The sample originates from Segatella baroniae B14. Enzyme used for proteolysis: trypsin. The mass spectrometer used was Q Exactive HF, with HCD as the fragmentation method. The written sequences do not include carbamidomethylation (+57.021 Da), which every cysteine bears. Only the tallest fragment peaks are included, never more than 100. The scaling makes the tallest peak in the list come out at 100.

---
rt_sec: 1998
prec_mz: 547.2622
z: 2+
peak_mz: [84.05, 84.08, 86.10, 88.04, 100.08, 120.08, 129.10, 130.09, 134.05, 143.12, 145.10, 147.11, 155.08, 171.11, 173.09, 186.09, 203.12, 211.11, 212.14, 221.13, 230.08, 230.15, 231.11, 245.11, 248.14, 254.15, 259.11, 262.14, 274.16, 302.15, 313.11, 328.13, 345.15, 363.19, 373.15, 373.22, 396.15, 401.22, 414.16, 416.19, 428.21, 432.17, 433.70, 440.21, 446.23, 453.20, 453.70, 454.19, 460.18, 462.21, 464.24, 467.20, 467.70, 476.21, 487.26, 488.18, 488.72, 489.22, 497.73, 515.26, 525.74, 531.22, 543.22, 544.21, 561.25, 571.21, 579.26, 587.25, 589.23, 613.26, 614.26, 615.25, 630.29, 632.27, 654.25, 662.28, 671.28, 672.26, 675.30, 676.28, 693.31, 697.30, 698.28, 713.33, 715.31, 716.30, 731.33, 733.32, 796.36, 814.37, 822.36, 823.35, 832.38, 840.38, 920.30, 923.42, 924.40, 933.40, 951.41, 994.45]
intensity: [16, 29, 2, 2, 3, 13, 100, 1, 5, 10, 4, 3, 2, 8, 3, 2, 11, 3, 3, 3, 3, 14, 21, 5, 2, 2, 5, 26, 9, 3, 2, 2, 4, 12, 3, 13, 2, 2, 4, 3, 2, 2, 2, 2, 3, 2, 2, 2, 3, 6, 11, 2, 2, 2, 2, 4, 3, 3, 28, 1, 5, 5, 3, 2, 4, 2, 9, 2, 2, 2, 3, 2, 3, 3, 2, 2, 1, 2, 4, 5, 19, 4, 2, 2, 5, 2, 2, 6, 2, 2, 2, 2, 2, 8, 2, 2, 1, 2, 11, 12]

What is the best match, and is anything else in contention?
VAT(-18.01)FNDTTKD 90%

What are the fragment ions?
84.08	imm K-NH3
88.04	imm D
120.08	imm F
134.05	y1
143.12	a2
171.11	b2
245.11	y2-NH3
254.15	b3
262.14	y2
302.15	internal AT(-18.01)F
363.19	y3
373.22	a4
401.22	b4
416.19	internal AT(-18.01)FN
432.17	internal NDTT
446.23	y4-H2O
453.20	y8-H2O²⁺
453.70	y8-NH3²⁺
460.18	internal T(-18.01)FND
462.21	y8²⁺
464.24	y4
488.72	y9-H2O²⁺
489.22	y9-H2O²⁺+i
497.73	y9²⁺
515.26	b5
579.26	y5
613.26	b6-NH3
630.29	b6
675.30	y6-H2O
676.28	y6-NH3
693.31	y6
713.33	b7-H2O
731.33	b7
814.37	b8-H2O
822.36	y7-H2O
823.35	y7-NH3
832.38	b8
840.38	y7
923.42	y8
994.45	y9

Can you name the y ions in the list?
y1, y2, y3, y4, y5, y6, y7, y8 and y9.

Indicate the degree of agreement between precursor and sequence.
The error is +1.0 ppm, given a calculated m/z of 547.2617.

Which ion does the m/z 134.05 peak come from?
m/z: 134.05 | Ion: y1 | Description: the last residue (D), charge 1+